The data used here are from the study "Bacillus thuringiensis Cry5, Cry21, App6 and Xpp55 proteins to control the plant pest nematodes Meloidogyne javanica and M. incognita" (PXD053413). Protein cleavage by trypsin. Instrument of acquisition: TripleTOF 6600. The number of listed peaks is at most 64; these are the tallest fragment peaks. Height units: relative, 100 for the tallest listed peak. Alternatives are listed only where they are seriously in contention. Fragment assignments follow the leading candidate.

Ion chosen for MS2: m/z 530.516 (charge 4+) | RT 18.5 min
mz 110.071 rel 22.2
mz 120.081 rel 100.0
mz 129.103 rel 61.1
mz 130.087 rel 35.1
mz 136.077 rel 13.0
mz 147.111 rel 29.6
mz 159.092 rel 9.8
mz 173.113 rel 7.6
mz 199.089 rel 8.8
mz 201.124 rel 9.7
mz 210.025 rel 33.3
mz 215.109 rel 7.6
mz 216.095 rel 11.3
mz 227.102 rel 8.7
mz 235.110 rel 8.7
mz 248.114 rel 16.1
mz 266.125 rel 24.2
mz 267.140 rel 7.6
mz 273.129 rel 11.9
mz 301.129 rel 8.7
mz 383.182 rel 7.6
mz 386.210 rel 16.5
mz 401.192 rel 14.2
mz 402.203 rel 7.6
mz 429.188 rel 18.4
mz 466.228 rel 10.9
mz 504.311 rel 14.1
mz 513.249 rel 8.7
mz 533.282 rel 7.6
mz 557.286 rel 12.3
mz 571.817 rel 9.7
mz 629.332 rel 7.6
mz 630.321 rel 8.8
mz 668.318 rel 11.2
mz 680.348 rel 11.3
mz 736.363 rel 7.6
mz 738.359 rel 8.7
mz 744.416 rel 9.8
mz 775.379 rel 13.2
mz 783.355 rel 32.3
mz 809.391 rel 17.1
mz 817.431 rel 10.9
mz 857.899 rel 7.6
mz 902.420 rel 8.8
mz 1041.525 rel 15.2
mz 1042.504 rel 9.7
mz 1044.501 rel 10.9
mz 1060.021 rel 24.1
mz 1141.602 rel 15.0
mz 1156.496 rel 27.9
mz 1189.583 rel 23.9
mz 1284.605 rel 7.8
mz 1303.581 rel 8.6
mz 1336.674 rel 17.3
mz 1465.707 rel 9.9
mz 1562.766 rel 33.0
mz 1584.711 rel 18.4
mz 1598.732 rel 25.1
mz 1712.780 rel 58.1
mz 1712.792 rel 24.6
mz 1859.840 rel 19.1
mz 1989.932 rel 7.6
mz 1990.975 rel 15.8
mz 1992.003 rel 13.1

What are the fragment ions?
147.11 y1, 1189.58 y10, 1336.67 y11, 1465.71 y12, 1562.77 y13, 1990.98 y16, 266.13 b3, 429.19 b4, 557.29 b5, 1598.73 b14, 1712.78 b15, 1859.84 b16, 129.10 y1-H2O, 130.09 y1-NH3, 248.11 b3-H2O, 383.18 b7-H2O^2, 401.19 a4, 1060.02 prec^2, 227.10 int PE, 301.13 int HY, 110.07 imm(H), 120.08 imm(F), 136.08 imm(Y)

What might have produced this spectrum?
GAHYKPEFPNRDDANFLK - almost certain

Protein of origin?
succinate dehydrogenase (sdhA, A0A9W3X2E1), residues 529 to 546; it is shared, with other genes numbering 1.